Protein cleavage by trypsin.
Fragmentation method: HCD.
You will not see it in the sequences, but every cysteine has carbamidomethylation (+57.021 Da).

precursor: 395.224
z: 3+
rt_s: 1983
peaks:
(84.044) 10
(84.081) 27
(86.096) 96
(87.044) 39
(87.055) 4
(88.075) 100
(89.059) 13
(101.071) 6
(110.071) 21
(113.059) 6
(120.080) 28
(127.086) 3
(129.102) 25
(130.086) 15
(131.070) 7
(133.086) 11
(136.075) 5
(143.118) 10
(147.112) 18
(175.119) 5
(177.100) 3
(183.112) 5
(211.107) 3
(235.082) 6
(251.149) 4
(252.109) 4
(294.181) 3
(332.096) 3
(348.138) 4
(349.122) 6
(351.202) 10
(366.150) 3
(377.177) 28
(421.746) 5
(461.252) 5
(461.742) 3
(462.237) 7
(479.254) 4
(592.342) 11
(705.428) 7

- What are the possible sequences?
  LNNHLLQGFK
Estimated confidence: 0.99
Other possibilities: none close

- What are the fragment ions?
  86.096 -> L/I immonium, 120.080 -> F immonium, 84.081 -> K-NH3 immonium, 129.102 -> y1-H2O, 110.071 -> H immonium, 147.112 -> y1, 130.086 -> y1-NH3, 592.342 -> y5, 351.202 -> y3, 84.044 -> Q-NH3 immonium, 705.428 -> y6, 462.237 -> y4-NH3, 101.071 -> Q immonium, 421.746 -> y7++, 461.252 -> y4-H2O, 87.055 -> N immonium, 366.150 -> int NNH, 294.181 -> y2, 211.107 -> b2-NH3

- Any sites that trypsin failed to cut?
  No.